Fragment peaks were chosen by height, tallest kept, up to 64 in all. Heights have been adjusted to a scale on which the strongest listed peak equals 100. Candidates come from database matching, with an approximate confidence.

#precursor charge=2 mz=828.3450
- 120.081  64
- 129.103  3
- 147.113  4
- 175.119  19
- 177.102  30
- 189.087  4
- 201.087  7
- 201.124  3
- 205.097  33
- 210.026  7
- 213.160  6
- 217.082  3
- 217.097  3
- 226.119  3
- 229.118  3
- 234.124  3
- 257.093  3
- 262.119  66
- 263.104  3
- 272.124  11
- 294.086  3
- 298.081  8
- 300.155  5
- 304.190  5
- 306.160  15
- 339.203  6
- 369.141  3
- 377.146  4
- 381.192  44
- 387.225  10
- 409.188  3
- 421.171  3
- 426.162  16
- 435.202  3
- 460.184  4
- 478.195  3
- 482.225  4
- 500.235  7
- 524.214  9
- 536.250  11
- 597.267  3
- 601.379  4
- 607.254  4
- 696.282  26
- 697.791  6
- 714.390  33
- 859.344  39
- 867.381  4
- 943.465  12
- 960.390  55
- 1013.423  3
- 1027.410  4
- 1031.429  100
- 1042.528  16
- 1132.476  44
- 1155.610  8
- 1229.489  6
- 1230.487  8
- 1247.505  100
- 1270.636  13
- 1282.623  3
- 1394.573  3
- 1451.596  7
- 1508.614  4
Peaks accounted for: 175.119 -> y1 +R, 306.160 -> y2 +M, 435.202 -> y3 +E, 536.250 -> y4 +T, 696.282 -> y5 +C(cam), 859.344 -> y6 +Y, 960.390 -> y7 +T, 1031.429 -> y8 +A, 1132.476 -> y9 +T, 1247.505 -> y10 +N(deam), 1394.573 -> y11 +F, 697.791 -> y11^2+, 1451.596 -> y12 +G, 1508.614 -> y13 +G, 205.097 -> b2 +FG, 262.119 -> b3 +G, 409.188 -> b4 +F, 524.214 -> b5 +N(deam), 1013.423 -> y8-18, 1229.489 -> y10-18, 1230.487 -> y10-17, 607.254 -> b6-18, 177.102 -> a2, 234.124 -> a3, 381.192 -> a4, 189.087 -> int N(deam)T-28, 217.082 -> int N(deam)T, 263.104 -> int FN(deam), 377.146 -> int GGFN(deam), 421.171 -> int GFN(deam)T, 120.081 -> F immonium
Sequence: FGGFN(deam)TATYC(cam)TEMR
Match confidence: high
Runners-up: none found
PTMs: deamidation on N5 and carbamidomethylation on C10
Chemical formula: C71H102N18O24S2
Theoretical neutral mass: 1654.6756 Da
Mass error: -0.1 ppm
Matched intensity: 76%
Taxon: Synechocystis sp.
Precursor neutral mass: 1654.675 Da

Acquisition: The sample material stems from Synechocystis sp. PCC 6803 substr. GT-I. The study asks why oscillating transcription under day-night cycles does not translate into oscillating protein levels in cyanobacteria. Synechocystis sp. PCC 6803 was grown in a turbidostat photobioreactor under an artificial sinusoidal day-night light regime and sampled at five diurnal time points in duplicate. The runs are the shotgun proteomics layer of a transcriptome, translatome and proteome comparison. Proteins were proteolysed with trypsin. The instrument was Q Exactive HF, and the fragmentation method was HCD.